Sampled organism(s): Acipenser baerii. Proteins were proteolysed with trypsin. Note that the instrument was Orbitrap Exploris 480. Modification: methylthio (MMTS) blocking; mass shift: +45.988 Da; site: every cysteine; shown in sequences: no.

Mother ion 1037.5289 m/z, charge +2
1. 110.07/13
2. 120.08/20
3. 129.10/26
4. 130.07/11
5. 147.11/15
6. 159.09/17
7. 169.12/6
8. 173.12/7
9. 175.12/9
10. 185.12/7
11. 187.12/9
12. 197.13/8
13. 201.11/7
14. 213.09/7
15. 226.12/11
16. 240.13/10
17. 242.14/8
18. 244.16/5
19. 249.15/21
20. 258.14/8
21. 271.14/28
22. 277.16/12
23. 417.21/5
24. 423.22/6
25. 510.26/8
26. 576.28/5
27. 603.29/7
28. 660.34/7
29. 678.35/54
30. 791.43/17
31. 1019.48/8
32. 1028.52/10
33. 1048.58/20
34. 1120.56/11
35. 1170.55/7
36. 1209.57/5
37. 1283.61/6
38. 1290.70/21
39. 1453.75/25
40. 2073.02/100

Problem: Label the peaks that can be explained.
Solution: y1 147.11, y3 423.22, y4 510.26, y6 678.35, y7 791.43, y9 1048.58, y11 1290.70, y12 1453.75, y2-H2O 258.14, b4-H2O 417.21, b5-H2O 603.29, precursor-H2O++ 1028.52, immonium F 120.08, immonium W 159.09

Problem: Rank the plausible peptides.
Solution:
#1 YLGTWYEIEKLPASFEK 99%